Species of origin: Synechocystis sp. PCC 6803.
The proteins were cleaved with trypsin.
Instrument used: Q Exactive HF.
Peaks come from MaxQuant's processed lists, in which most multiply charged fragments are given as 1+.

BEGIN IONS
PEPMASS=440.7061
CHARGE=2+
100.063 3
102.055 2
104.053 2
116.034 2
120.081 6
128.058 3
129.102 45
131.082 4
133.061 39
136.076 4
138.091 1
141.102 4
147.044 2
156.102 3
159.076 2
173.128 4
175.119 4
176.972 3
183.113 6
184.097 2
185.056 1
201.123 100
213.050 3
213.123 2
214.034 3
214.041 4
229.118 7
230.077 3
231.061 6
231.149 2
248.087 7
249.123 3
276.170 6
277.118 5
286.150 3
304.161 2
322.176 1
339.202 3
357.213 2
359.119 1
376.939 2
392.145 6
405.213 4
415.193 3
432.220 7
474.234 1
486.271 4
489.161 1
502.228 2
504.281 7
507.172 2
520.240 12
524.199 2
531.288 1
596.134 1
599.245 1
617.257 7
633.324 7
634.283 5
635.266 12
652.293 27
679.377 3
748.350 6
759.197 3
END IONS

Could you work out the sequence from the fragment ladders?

The precursor sits at m/z 440.7061 with charge 2+, so the neutral mass is 879.398 Da.

Stepping through the y ions from the C-terminus, beginning from water plus a proton (19.018):
y1 133.061: +114.043 = N
y2 248.087: +115.026 = D
y4 524.199: +276.112 = a mass that would fit E + F
y5 652.293: +128.094 = K
Between the last y ion and the whole peptide (MH+): 228.11 = a mass that would fit D + L/I, or E + V, or M + P

From a start of one proton (1.007), the b ions read from the N-terminal end:
b2 229.118: +228.111 = a mass that would fit D + L/I, or E + V, or M + P
b3 357.213: +128.095 = K
b4 504.281: +147.068 = F
b5 633.324: +129.043 = E
b6 748.350: +115.026 = D
From the last b ion to the whole peptide (MH+, less water): 114.04 = N

So far the sequence reads [228.111 Da]KFEDN, with masses in place of the unread parts.

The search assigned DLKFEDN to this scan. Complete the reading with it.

DL accounts for the 228.111 gap (calc. 228.111).
Peptide mass: 879.397 Da (calculated).

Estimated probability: 98%
Peak assignments:
| m/z | ion |
|---|---|
| 201.123 | a2 |
| 133.061 | y1 |
| 652.293 | y5 |
| 635.266 | y5-NH3 |
| 520.240 | internal-KFED |
| 248.087 | y2 |
| 229.118 | b2 |
| 504.281 | b4 |
| 633.324 | b5 |
| 276.170 | internal-KF |
| 120.081 | immonium F |
| 748.350 | b6 |
| 231.061 | y2-NH3 |
| 392.145 | internal-FED |
| 277.118 | internal-FE |
| 634.283 | y5-H2O |
| 486.271 | b4-H2O |
| 405.213 | internal-KFE |
| 249.123 | internal-FE-CO |
| 339.202 | b3-H2O |
| 230.077 | y2-H2O |
| 507.172 | y4-NH3 |
| 524.199 | y4 |
| 357.213 | b3 |
| 102.055 | immonium E |
| 116.034 | y1-NH3 |
| 359.119 | y3-H2O |